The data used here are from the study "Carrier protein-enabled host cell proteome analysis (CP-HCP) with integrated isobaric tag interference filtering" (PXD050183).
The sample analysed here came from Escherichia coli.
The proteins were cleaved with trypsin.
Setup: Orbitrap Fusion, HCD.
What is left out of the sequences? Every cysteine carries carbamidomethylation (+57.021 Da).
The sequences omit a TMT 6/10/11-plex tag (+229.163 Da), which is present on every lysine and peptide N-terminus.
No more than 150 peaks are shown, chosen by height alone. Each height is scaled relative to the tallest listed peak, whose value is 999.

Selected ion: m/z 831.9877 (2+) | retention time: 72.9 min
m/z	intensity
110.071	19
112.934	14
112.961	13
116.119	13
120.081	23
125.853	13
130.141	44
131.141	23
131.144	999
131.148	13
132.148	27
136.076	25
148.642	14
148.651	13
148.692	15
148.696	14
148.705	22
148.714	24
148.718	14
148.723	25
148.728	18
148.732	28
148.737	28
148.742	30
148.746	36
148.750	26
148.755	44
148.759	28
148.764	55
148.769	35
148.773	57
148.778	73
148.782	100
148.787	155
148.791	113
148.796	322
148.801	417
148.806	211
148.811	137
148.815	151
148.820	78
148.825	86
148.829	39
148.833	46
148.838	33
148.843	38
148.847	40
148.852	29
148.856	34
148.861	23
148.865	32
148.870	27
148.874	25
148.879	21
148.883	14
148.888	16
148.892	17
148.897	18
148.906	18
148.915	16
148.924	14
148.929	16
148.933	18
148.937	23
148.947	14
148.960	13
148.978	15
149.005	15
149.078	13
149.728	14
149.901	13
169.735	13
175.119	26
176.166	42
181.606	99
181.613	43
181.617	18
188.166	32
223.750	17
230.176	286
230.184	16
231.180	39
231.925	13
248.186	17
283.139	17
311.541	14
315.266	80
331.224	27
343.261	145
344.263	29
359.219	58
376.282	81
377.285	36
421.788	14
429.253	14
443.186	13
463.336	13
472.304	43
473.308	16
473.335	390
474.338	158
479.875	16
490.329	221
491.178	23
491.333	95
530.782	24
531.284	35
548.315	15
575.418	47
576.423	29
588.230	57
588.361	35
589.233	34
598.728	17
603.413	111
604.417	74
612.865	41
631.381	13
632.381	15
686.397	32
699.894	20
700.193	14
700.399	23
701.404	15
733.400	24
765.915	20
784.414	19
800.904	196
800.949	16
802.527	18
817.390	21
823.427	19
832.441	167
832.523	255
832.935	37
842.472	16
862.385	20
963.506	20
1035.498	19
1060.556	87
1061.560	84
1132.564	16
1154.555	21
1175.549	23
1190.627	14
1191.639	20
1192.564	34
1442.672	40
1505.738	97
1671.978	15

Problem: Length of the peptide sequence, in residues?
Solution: 10 residues in total.

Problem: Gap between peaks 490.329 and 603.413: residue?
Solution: With a residue mass of 113.084, leucine or isoleucine (L/I) matches the gap of 113.084.

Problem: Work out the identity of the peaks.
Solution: 120.081 imm F, 130.141 reporter, 131.141 reporter, 131.144 reporter, 131.148 reporter, 132.148 reporter isotope, 136.076 imm Y, 315.266 a1, 343.261 b1, 344.263 b1 isotope, 376.282 y1, 377.285 y1 isotope, 473.335 y2, 474.338 y2 isotope, 490.329 b2, 491.333 b2 isotope, 530.782 y7++, 575.418 a3, 576.423 a3 isotope, 588.361 y3, 603.413 b3, 604.417 b3 isotope, 963.506 y6, 1060.556 y7, 1061.560 y7 isotope, 1190.627 b8, 1191.639 b8 isotope

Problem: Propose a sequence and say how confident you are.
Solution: IFIPPYDDPK (99%)

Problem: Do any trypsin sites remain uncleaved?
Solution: No.

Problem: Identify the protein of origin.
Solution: L-threonine dehydratase catabolic TdcB (tdcB, P0AGF8), residues 148 to 157.